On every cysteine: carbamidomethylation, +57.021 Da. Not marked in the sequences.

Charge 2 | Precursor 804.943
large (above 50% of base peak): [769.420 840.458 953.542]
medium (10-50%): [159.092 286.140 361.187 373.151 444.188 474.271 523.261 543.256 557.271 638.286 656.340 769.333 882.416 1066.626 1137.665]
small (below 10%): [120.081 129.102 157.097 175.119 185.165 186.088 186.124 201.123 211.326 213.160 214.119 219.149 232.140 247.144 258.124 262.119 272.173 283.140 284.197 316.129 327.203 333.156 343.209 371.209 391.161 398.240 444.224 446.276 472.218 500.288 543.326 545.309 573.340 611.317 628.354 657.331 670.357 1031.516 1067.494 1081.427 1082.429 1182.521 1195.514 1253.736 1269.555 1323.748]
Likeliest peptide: VGEWALLAPESIAPR
Conf.: 0.99
Mods: none
Elemental formula: C74H117N19O21
Intensity explained: 64%
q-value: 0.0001
Protein: Sll0513 protein (sll0513, Q55474)
Taxon: Synechocystis sp.
Peaks accounted for: 129.102 = a2, 157.097 = b2, 159.092 = imm(W), 175.119 = y1, 201.123 = internal SI, 258.124 = internal WA, 272.173 = y2, 286.140 = b3, 316.129 = internal EW, 343.209 = y3, 371.209 = internal WAL, 373.151 = internal GEW, 444.188 = internal GEWA, 444.224 = a4, 472.218 = b4, 543.256 = b5, 543.326 = y5, 656.340 = b6, 769.420 = b7, 840.458 = b8, 953.542 = y9, 1066.626 = y10, 1137.665 = y11, 1323.748 = y12

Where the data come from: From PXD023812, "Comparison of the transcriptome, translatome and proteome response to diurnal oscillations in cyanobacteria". The biological source of the sample is Synechocystis sp. PCC 6803 substr. GT-I. Proteolytic enzyme: trypsin. Mass spectrometer Q Exactive HF, fragmentation HCD.